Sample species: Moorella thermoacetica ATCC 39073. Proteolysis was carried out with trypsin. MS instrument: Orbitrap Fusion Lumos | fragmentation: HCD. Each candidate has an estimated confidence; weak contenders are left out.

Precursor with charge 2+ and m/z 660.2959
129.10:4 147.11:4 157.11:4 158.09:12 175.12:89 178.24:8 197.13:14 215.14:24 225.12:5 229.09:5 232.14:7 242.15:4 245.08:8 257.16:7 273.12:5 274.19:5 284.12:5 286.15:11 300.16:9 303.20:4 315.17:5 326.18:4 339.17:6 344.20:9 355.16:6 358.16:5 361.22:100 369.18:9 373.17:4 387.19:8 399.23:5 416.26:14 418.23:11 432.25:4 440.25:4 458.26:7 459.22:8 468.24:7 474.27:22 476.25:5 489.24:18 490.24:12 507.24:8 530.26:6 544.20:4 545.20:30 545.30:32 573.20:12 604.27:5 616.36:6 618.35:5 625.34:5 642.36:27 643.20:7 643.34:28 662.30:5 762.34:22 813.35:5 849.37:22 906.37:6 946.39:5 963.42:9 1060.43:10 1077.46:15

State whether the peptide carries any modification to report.
None to report.

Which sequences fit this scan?
- EINNSTGDANER (99%)

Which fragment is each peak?
- y1-H2O, 157.11
- y1-NH3, 158.09
- y1, 175.12
- a2, 215.14
- b2-H2O, 225.12
- y2-H2O, 286.15
- b3-H2O, 339.17
- y4, 489.24
- y5, 604.27
- y7, 762.34
- y8, 849.37
- y9-NH3, 946.39
- y9, 963.42
- y10-NH3, 1060.43
- y10, 1077.46

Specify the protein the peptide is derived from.
Metal dependent phosphohydrolase (Moth_0594, Q2RKW5), residues 113 to 124; it is shared, with other genes numbering 3.

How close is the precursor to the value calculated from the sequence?
Using the theoretical m/z of 660.2947, one obtains an error of +1.8 ppm.

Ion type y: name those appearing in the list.
y1, y4, y5, y7, y8, y9 and y10.

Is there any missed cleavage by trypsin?
It has none.